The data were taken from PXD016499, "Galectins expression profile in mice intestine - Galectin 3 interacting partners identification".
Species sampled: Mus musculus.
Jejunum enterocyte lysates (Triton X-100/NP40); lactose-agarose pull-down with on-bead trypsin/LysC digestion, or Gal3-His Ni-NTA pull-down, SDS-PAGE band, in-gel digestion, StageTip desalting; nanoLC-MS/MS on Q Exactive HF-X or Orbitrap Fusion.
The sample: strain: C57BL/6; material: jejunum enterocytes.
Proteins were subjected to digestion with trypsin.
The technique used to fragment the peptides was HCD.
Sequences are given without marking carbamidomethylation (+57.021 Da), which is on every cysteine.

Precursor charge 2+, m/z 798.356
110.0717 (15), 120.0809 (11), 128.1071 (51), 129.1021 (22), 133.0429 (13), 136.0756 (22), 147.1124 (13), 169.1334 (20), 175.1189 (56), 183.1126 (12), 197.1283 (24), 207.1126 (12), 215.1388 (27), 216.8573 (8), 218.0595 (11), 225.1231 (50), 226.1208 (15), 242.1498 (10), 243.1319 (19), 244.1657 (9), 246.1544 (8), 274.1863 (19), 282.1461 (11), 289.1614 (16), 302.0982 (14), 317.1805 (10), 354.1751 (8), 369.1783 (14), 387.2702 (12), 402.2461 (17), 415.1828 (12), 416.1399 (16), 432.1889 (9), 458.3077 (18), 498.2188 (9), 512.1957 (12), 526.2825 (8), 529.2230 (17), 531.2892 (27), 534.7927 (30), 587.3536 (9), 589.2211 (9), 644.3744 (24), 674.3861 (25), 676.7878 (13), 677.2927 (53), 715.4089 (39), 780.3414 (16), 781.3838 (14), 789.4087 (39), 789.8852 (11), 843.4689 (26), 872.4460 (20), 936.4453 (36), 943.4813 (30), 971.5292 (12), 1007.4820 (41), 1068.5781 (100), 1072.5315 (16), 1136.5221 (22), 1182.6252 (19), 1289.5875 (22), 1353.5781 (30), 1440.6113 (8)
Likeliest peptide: [Acetyl]-LSGCEAM[Oxidation]DSEALVR (prob. 80%); or anything else (prob. 20%)
Observed mass: 1594.697 Da
Peak annotations:
y1	175.1189
y12 2+	677.2927
a1	128.1071
b2-H2O	225.1231
y9	1007.4820
y7	789.4087
y8	936.4453
y9-CH4SO	943.4813
y12	1353.5781
a2	215.1388
y6	674.3861
y10	1136.5221
y8-CH4SO	872.4460
y2	274.1863
b2	243.1319
y4	458.3077
y10-CH4SO	1072.5315
C(cam) immonium	133.0429
y3	387.2702
b3-H2O	282.1461
b5	589.2211
y5	587.3536
y13	1440.6113